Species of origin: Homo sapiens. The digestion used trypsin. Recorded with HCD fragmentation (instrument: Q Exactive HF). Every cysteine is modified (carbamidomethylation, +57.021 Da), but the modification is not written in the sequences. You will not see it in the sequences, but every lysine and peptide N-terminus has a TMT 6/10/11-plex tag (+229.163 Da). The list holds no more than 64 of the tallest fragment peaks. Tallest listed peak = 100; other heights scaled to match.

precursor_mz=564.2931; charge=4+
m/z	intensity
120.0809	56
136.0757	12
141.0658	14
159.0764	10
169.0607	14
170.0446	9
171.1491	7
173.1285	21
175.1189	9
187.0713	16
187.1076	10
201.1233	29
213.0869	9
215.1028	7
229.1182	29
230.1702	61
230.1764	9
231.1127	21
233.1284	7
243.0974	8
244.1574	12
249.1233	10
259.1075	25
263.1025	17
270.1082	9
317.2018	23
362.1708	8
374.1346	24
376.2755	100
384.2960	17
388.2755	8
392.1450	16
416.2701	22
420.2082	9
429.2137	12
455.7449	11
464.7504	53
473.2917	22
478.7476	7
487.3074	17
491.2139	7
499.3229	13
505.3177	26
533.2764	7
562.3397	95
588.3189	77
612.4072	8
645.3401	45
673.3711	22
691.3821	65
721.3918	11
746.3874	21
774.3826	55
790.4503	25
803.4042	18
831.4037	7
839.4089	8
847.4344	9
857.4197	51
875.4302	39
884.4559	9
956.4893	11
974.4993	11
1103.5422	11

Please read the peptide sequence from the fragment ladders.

The precursor sits at m/z 564.2931 with charge 4+, so the neutral mass is 2253.143 Da.

The y ladder begins at 19.018 (water plus a proton) and is read from the C-terminus:
y1 376.2755: +357.2577 = K(+229.16)
y2 505.3177: +129.0422 = E
y3 562.3397: +57.0220 = G
y4 691.3821: +129.0424 = E
y5 790.4503: +99.0682 = V
Delta (MH+ - last y): 1463.70 = a gap (residues unknown)

The b series is read from the N-terminus and starts from a proton (1.007):
b1 317.2018: +316.1945 = S with the terminal +229.16
b2 416.2701: +99.0683 = V
b3 473.2917: +57.0216 = G
b4 588.3189: +115.0272 = D
b5 645.3401: +57.0212 = G
b6 774.3826: +129.0425 = E
b7 875.4302: +101.0476 = T
b8 974.4993: +99.0691 = V
b9 1103.5422: +129.0429 = E

The complement of y 790.4503 lies 361.17 from b 1103.5422: a gap (residues unknown)

Partial sequence: SVGDGETVE[gap 361.17]VEGEK.

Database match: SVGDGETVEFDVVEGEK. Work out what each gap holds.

361.17: FDV, 361.164 by calculation
The peptide's calculated mass is 2253.142 Da.

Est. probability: 99%
Fragment matches: 120.0809: immonium F, 159.0764: int. GE-CO, 169.0607: int. GE-H2O, 173.1285: int. TV-CO, 187.0713: int. GE, 187.1076: int. DV-CO, 201.1233: int. TV, 215.1028: int. DV, 229.1182: int. VE, 230.1702: intact tag, 244.1574: y2-H2O++, 263.1025: int. FD, 317.2018: b1+, 362.1708: int. FDV, 374.1346: int. EFD-H2O, 376.2755: y1+, 388.2755: a2+, 392.1450: int. EFD, 416.2701: b2+, 473.2917: b3+, 487.3074: y2-H2O+, 491.2139: int. VEFD, 505.3177: y2+, 562.3397: y3+, 588.3189: b4+, 645.3401: b5+, 673.3711: y4-H2O+, 691.3821: y4+, 746.3874: a6+, 774.3826: b6+, 790.4503: y5+, 847.4344: a7+, 857.4197: b7-H2O+, 875.4302: b7+, 956.4893: b8-H2O+, 974.4993: b8+, 1103.5422: b9+